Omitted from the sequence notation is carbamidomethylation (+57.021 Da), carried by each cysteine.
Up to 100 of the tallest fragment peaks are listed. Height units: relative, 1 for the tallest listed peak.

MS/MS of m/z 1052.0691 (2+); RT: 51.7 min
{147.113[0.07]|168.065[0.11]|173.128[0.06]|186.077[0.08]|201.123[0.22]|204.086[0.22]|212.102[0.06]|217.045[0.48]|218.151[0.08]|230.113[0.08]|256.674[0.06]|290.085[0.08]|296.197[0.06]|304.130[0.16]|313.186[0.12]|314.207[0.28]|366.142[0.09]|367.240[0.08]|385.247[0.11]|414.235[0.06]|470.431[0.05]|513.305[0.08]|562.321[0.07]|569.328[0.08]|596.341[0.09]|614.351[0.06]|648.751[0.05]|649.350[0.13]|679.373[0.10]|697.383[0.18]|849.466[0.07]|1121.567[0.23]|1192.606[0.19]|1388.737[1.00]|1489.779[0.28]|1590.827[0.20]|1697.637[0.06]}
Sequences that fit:
1) SLLAQTTPVAGSQSLSSGTVAK: 99%
Modified residues: none; Molecular formula: C89H155N25O33; Calculated mass: 2102.1219 Da; Error: +0.8 ppm; Explained intensity: 70%; Cleavages seen: 13 of 21; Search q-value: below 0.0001; Species: Bos taurus; Observed mass: 2102.124 Da; Residues the ladder does not order: S1-L2, P8-V9, G11-Q13, S14-L15, S17-V20
Peak annotations: 1388.737 (y15), 314.207 (b3), 1489.779 (y16), 1121.567 (y12), 201.123 (b2), 1590.827 (y17), 1192.606 (y13), 697.383 (b7-H2O), 649.350 (y7), 313.186 (int. LAQ), 385.247 (b4), 596.341 (b6-H2O), 230.113 (int. QT), 513.305 (b5), 218.151 (y2), 367.240 (b4-H2O), 849.466 (y9), 147.113 (y1), 562.321 (y6), 173.128 (a2), 614.351 (b6), 296.197 (b3-H2O), 414.235 (int. LAQT), 212.102 (int. QT-H2O)

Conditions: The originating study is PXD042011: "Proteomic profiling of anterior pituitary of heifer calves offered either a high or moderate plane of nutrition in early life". The sample was obtained from Bos taurus. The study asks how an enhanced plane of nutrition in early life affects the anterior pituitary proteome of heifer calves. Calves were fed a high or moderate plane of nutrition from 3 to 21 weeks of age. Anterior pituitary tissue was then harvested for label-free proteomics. Conditions of this sample: material: anterior pituitary; time: 21 weeks of age. Protease: trypsin. Instrument and fragmentation method: Q Exactive HF, HCD.